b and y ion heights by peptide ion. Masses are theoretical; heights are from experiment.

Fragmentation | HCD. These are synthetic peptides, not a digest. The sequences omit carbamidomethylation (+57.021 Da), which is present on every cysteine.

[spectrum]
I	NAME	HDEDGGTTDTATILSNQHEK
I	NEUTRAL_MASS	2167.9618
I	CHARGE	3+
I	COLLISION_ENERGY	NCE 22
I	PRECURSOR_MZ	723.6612
# MZ,Intensity,assignment
147.113,0.27,y1
253.093,0.27,b2
276.155,0.18,y2
428.220,0.18,y7 2+
515.191,0.36,b10 2+
535.285,0.27,y9 2+
550.710,0.18,b11 2+
570.804,0.18,y10 2+
601.234,0.64,b12 2+
621.328,0.18,y11 2+
655.316,0.27,y5
657.776,0.27,b13 2+
714.318,0.64,b14 2+
742.348,1.00,y6
757.834,0.18,b15 2+
836.910,0.18,y16 2+
855.432,0.91,y7
947.414,0.45,b18 2+
958.945,0.36,y18 2+
968.516,0.36,y8
1011.935,0.18,b19 2+
1016.459,0.55,y19 2+
1069.564,0.18,y9
1201.460,0.18,b12

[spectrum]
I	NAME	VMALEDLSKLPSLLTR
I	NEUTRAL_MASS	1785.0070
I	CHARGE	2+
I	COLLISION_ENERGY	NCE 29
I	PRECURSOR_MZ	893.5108
# MZ,Intensity,assignment
175.119,0.08,y1
231.116,0.18,b2
276.167,0.03,y2
302.153,0.41,b3
389.251,0.06,y3
415.237,0.11,b4
544.280,0.04,b5
621.874,0.11,y11 2+
659.307,0.17,b6
686.420,1.00,y6
742.938,0.24,y13 2+
772.391,0.10,b7
778.456,0.40,y14 2+
799.504,0.47,y7
843.977,0.20,y15 2+
859.423,0.07,b8
927.599,0.33,y8
987.518,0.09,b9
1014.631,0.58,y9
1100.602,0.27,b10
1127.715,0.23,y10
1242.742,0.32,y11
1371.784,0.35,y12
1484.868,0.03,y13
1555.905,0.06,y14

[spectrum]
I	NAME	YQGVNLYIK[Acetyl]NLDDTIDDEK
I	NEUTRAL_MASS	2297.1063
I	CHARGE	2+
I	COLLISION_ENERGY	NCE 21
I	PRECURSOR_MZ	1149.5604
# MZ,Intensity,assignment
147.113,0.05,y1
276.155,0.20,y2
292.129,0.17,b2
349.151,0.19,b3
391.182,0.16,y3
448.219,0.30,b4
506.209,0.38,y4
562.262,0.18,b5
619.293,0.12,y5
675.346,0.48,b6
720.341,0.20,y6
835.368,0.20,y7
838.409,0.31,b7
950.395,0.45,y8
951.493,0.42,b8
1004.000,0.45,y17 2+
1063.479,0.25,y9
1121.599,0.45,b9
1177.522,0.94,y10
1235.642,0.14,b10
1347.627,1.00,y11
1460.712,0.73,y12
1463.753,0.05,b12
1578.780,0.05,b13
1623.775,0.73,y13
1736.859,0.15,y14
1850.902,0.27,y15

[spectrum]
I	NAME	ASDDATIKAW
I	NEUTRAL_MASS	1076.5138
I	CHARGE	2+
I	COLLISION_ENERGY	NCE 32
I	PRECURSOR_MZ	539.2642
# MZ,Intensity,assignment
159.076,0.77,b2
205.097,0.67,y1
274.103,0.20,b3
276.134,0.36,y2
389.130,0.37,b4
404.229,1.00,y3
460.167,0.10,b5
517.313,0.42,y4
561.215,0.10,b6
618.361,0.68,y5
689.398,0.45,y6
802.394,0.10,b8
804.425,0.37,y7
873.431,0.25,b9
919.452,0.41,y8
1006.484,0.16,y9

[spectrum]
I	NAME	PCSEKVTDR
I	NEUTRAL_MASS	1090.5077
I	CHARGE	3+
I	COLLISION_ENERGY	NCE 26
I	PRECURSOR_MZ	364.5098
# MZ,Intensity,assignment
175.119,0.29,y1
245.635,0.06,y4 2+
258.091,0.21,b2
290.146,0.11,y2
309.682,0.05,y5 2+
345.123,0.10,b3
351.168,0.14,b6 2+
391.194,1.00,y3
417.719,0.14,y7 2+
474.165,0.19,b4
490.262,0.46,y4
497.735,0.56,y8 2+
602.260,0.12,b5
618.357,0.09,y5
747.400,0.05,y6
834.432,0.02,y7

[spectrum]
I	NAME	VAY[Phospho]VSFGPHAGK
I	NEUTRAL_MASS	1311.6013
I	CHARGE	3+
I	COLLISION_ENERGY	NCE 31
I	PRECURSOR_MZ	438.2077
# MZ,Intensity,assignment
147.113,0.42,y1
171.113,0.19,b2
204.134,0.17,y2
206.619,0.03,y4 2+
255.145,0.09,y5 2+
275.171,0.18,y3
283.656,0.10,y6 2+
357.190,0.08,y7 2+
400.706,0.11,y8 2+
412.230,0.15,y4
414.142,0.49,b3
450.240,0.03,y9 2+
509.283,0.29,y5
513.211,0.04,b4
566.305,0.56,y6
571.755,0.05,y10 2+
600.243,0.04,b5
607.274,0.10,y11 2+
713.373,0.34,y7
800.405,1.00,y8
899.473,0.36,y9

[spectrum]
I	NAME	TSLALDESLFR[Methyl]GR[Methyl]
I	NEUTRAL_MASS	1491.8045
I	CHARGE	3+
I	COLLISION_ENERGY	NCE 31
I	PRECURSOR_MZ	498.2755
# MZ,Intensity,assignment
189.087,0.12,b2
189.135,0.02,y1
246.156,0.02,y2
302.171,0.04,b3
373.208,0.02,b4
382.232,0.06,y6 2+
446.754,0.24,y7 2+
504.267,0.22,y8 2+
560.809,0.52,y9 2+
596.328,1.00,y10 2+
652.870,0.66,y11 2+
696.386,0.20,y12 2+

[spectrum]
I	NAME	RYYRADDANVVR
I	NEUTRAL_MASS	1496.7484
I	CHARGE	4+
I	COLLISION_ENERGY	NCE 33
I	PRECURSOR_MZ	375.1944
# MZ,Intensity,assignment
175.119,0.48,y1
274.187,0.36,y2
320.172,0.07,b2
337.826,0.03,b8 3+
355.690,0.03,b5 2+
373.256,0.11,y3
413.204,0.29,b6 2+
470.717,1.00,b7 2+
483.235,0.03,b3
487.299,0.04,y4
506.236,0.14,b8 2+
563.257,0.11,b9 2+

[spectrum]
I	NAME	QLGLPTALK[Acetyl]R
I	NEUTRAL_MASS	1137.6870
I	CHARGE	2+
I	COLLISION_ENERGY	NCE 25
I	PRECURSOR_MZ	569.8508
# MZ,Intensity,assignment
175.119,0.01,y1
242.150,0.13,b2
299.171,0.11,b3
345.224,0.02,y2
364.227,0.28,y6 2+
412.255,0.17,b4
420.769,0.01,y7 2+
458.309,0.02,y3
529.346,0.03,y4
630.393,0.03,y5
727.446,1.00,y6
840.530,0.03,y7
897.552,0.26,y8
1010.636,0.01,y9

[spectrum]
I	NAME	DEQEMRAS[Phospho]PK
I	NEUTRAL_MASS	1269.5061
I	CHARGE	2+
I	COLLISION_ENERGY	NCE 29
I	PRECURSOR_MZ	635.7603
# MZ,Intensity,assignment
147.113,0.11,y1
244.166,1.00,y2
245.077,0.24,b2
373.135,0.12,b3
411.164,0.12,y3
482.201,0.09,y4
502.178,0.12,b4
513.726,0.20,y8 2+
638.302,0.09,y5
769.343,0.20,y6
789.320,0.20,b6
860.357,0.16,b7
898.385,0.11,y7
1026.444,0.09,y8

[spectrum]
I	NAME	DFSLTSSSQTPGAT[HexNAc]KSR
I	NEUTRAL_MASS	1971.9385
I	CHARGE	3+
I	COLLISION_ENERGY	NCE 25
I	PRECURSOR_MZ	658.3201
# MZ,Intensity,assignment
263.103,0.30,b2
350.135,0.21,b3
460.246,0.05,y7 2+
463.219,0.03,b4
510.770,0.02,y8 2+
564.266,0.06,b5
574.799,0.02,y9 2+
618.315,0.07,y10 2+
661.831,0.15,y11 2+
705.347,0.49,y12 2+
755.871,1.00,y13 2+
812.413,0.34,y14 2+
855.929,0.94,y15 2+
919.484,0.10,y7
1020.532,0.02,y8

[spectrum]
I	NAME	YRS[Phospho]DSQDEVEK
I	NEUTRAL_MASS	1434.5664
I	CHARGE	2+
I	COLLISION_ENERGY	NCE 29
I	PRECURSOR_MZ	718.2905
# MZ,Intensity,assignment
147.113,0.82,y1
276.155,1.00,y2
320.172,0.25,b2
375.224,0.62,y3
487.170,0.15,b3
531.182,0.28,b8 2+
619.293,0.15,y5
834.384,0.78,y7
932.315,0.81,b7
949.411,0.27,y8
1061.357,0.99,b8
1116.409,0.15,y9
1160.426,0.93,b9
1289.468,0.74,b10

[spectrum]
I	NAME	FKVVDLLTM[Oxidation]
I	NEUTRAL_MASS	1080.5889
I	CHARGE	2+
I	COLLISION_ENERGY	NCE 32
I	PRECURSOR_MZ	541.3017
# MZ,Intensity,assignment
166.053,0.90,y1
267.101,1.00,y2
276.171,0.20,b2
375.239,0.13,b3
380.185,0.12,y3
474.307,0.07,b4
589.334,0.11,b5
702.419,0.16,b6
815.503,0.16,b7
916.550,0.03,b8

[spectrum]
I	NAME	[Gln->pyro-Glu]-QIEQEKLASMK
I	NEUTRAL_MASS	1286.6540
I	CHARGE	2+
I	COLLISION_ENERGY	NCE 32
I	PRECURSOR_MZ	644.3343
# MZ,Intensity,assignment
147.113,1.00,y1
225.123,0.32,b2
278.153,0.51,y2
354.166,0.36,b3
365.185,0.72,y3
403.726,0.02,y7 2+
436.222,0.69,y4
467.755,0.23,y8 2+
482.225,0.25,b4
505.761,0.06,b9 2+
532.276,0.46,y9 2+
549.307,0.60,y5
588.818,0.04,y10 2+
611.267,0.32,b5
677.401,0.60,y6
739.362,0.07,b6
806.444,0.55,y7
852.446,0.32,b7
923.483,0.22,b8
934.503,0.23,y8
1010.515,0.14,b9
1063.545,0.09,y9
1141.556,0.04,b10